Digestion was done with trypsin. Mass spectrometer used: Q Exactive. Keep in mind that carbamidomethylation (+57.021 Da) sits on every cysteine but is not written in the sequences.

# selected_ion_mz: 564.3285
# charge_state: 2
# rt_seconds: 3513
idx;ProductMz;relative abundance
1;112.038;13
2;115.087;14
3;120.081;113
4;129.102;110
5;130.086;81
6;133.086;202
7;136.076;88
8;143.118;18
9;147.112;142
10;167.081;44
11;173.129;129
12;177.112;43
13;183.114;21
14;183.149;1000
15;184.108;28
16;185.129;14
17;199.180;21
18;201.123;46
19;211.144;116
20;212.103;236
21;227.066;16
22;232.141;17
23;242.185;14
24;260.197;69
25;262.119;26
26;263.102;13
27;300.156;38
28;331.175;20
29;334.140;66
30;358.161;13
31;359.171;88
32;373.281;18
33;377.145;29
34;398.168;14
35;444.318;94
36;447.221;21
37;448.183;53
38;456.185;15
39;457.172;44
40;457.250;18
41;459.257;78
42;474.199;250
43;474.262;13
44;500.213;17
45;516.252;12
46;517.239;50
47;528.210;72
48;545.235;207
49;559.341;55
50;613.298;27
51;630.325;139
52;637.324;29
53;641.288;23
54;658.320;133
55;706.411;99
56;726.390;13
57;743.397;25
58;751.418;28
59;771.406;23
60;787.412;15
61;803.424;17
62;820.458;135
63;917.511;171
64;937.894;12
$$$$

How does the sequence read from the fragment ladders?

The neutral mass calculated from the precursor m/z 564.3285 and charge 2+ is 1126.642 Da.

Reading from the C-terminal end, the y series starts at water plus a proton (19.018):
y1 147.112: +128.094 = K
y2 260.197: +113.085 = L/I
y3 373.281: +113.084 = L/I
y4 444.318: +71.037 = A
y5 559.341: +115.023 = D
y6 706.411: +147.070 = F
y7 820.458: +114.047 = N
y8 917.511: +97.053 = P
Last y ion to MH+: 210.14 = a gap that may be L/I + P (this step gives no order)

These steps get as far as (210.14 Da)PNFDALLK, leaving the gaps open. I and L are not distinguished.

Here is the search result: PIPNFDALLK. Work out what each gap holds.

- PI: calculated 210.137, observed 210.14
The peptide's calculated mass is 1126.639 Da.

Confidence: near certain, 99%
Fragment assignments:
147.112 y1
260.197 y2
373.281 y3
444.318 y4
559.341 y5
706.411 y6
820.458 y7
917.511 y8
459.257 y8²⁺
211.144 b2
129.102 y1-H2O
130.086 y1-NH3
242.185 y2-H2O
803.424 y7-NH3
183.149 a2
184.108 internal-PN-CO
185.129 internal-AL
212.103 internal-PN
262.119 internal-NF
263.102 internal-FD
300.156 internal-DAL
334.140 internal-FDA
359.171 internal-PNF
377.145 internal-NFD
447.221 internal-FDAL
448.183 internal-NFDA
474.199 internal-PNFD
545.235 internal-PNFDA
658.320 internal-PNFDAL
120.081 imm F